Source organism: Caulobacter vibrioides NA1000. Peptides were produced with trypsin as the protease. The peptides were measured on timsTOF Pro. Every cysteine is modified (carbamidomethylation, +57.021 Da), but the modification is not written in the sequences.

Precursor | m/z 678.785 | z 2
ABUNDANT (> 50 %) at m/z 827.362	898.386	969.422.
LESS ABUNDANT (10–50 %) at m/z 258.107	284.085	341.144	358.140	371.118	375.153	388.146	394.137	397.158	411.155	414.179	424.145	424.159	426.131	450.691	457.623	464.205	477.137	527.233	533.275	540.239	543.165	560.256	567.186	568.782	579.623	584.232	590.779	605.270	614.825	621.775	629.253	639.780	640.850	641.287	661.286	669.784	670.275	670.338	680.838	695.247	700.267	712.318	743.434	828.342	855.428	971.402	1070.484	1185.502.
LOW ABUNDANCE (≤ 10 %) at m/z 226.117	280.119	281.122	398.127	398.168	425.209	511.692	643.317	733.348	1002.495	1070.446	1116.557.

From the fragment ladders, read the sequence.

From precursor m/z 678.785 and charge 2+, the neutral mass comes to 1355.555 Da.

y series, C-terminal end first, starting from the mass of water plus a proton (19.018):
y(n) 425.209: +406.191 = a gap that this step does not resolve
y(n) 540.239: +115.030 = D
y(n) 641.287: +101.048 = T
y(n) 712.318: +71.031 = A
y(n) 827.362: +115.044 = D
y(n) 898.386: +71.024 = A
y(n) 969.422: +71.036 = A
y(n) 1070.484: +101.062 = T
y(n) 1185.502: +115.018 = D
End of the y ladder to MH+: 171.06 = a gap, perhaps G + N

Putting the steps together: [171.06 Da]DTAADATD[406.191 Da]. This is not a full sequence.

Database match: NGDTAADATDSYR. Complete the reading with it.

171.06 Da is NG, whose residues add up to 171.064.
406.191 Da is SYR, whose residues add up to 406.196.
Whole peptide: calculated 1355.559 Da, measured 1355.555.

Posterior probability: 99%
Peak labels: internal AAD at 258.107 | b4-NH3 at 371.118 | internal ATDS at 375.153 | b4 at 388.146 | y7^2 at 414.179 | y3 at 425.209 | y10-NH3^2 at 527.233 | y4 at 540.239 | y5 at 641.287 | parent-H2O^2 at 669.784 | parent-NH3^2 at 670.275 | y6 at 712.318 | y7 at 827.362 | y8 at 898.386 | y9 at 969.422 | y10 at 1070.484 | y11 at 1185.502